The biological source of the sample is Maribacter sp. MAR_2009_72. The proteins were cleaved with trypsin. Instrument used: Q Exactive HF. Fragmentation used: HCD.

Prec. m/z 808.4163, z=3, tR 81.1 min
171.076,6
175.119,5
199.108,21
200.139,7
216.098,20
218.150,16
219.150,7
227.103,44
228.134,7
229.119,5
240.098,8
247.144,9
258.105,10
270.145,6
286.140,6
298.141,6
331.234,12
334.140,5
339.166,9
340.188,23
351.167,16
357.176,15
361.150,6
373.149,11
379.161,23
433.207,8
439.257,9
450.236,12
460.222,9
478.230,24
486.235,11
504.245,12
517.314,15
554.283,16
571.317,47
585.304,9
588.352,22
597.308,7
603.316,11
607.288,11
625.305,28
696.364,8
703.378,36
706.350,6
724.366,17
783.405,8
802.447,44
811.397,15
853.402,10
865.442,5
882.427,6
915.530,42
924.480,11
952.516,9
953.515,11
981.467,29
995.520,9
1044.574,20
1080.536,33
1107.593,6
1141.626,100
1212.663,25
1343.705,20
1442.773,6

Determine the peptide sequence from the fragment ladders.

Charge 3+ and m/z 808.4163 put the neutral mass of the precursor at 2422.227 Da.

From a start of water plus a proton (19.018), the y ions read from the C-terminal end:
y2 218.150: +199.132 = a gap, perhaps A + K
y3 331.234: +113.084 = L/I
y4 517.314: +186.080 = W
y5 588.352: +71.038 = A
y6 703.378: +115.026 = D
y7 802.447: +99.069 = V
y8 915.530: +113.083 = L/I
y9 1044.574: +129.044 = E
y10 1141.626: +97.052 = P
y11 1212.663: +71.037 = A
y12 1343.705: +131.042 = M
y13 1442.773: +99.068 = V
Remaining mass between the last y ion and MH+: 980.46 = a gap, not read here

b series (read from the N-terminus; start 1.007, a proton):
b(n) 216.098: +215.091 = a gap, perhaps N + T, or Q + S
b(n) 379.161: +163.063 = Y
b(n) 478.230: +99.069 = V
b(n) 625.305: +147.075 = F
b(n) 724.366: +99.061 = V
b(n) 853.402: +129.036 = E
b(n) 981.467: +128.065 = Q
b(n) 1080.536: +99.069 = V

Putting the steps together: <gap 215.091>YVFVEQVMAPELVDAWL<gap 199.132>. This is not a full sequence. I and L are not distinguished.

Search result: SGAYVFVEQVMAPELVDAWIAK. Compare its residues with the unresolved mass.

215.091: SGA, 215.091 by calculation
199.132: AK, 199.132 by calculation
Calculated mass 2422.224 Da; observed 2422.227 Da.

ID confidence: 0.99
Ions assigned: y2 at 218.150, y3 at 331.234, y4 at 517.314, y5 at 588.352, y6 at 703.378, y7 at 802.447, y8 at 915.530, y9 at 1044.574, y10 at 1141.626, y10++ at 571.317, y11 at 1212.663, y12 at 1343.705, y13 at 1442.773, b3 at 216.098, b4 at 379.161, b5 at 478.230, b6 at 625.305, b7 at 724.366, b8 at 853.402, b9 at 981.467, b10 at 1080.536, y2-H2O at 200.139, b4-H2O at 361.150, b5-H2O at 460.222, b6-H2O at 607.288, b7-H2O at 706.350, a4 at 351.167, a5 at 450.236, a6 at 597.308, int(PE-CO) at 199.108, int(VF-CO) at 219.150, int(PE) at 227.103, int(QV) at 228.134, int(VE) at 229.119, int(VF) at 247.144, int(VDA) at 286.140, int(APE) at 298.141, int(VEQ-H2O) at 339.166, int(PEL) at 340.188, int(VEQ) at 357.176, int(DAW) at 373.149, int(PELV) at 439.257, int(DAWI) at 486.235, int(FVEQ) at 504.245, int(PELVD) at 554.283